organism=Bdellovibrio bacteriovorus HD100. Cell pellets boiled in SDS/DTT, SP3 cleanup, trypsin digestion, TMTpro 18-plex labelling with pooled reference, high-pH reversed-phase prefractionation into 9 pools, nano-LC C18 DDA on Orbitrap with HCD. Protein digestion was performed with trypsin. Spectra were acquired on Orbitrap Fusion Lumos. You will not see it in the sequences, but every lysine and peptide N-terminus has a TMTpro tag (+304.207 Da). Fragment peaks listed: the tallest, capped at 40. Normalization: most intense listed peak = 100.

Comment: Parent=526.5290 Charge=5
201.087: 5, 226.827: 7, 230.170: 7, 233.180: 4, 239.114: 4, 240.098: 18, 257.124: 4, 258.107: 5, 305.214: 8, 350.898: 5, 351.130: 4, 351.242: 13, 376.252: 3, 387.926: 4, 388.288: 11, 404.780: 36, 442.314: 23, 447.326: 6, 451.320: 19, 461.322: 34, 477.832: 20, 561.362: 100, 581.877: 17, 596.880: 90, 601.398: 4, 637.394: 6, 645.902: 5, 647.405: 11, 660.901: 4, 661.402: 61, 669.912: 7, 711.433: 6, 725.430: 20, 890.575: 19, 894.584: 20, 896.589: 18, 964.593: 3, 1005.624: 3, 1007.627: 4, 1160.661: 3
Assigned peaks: y1+ +K at 451.320, y2++ +K at 442.314, y3++ +A at 477.832, y4+++ +P at 351.242, b1+ +A at 376.252, b2++ +K at 404.780, b3++ +I at 461.322, b5++ +EA at 561.362, b6++ +A at 596.880, b7++ +E at 661.402, b8++ +Q at 725.430, y5-NH3++ at 581.877, y6-NH3++ at 645.902, int(EA) at 201.087, int(EQ-H2O) at 240.098, int(QQ) at 257.124, int(EQ) at 258.107, int(PAK) at 601.398, cleaved tag at 305.214
Rank 1: AKIEAAEQQPAKK
Probability: 0.99
Mods: only the fixed ones | Error: -1.2 ppm | Explained intensity: 76% | Backbone bonds with an ion: 11 of 12 | From protein: ATP synthase epsilon chain (atpC, Q6MGM8) | Measured neutral mass: 2627.609 Da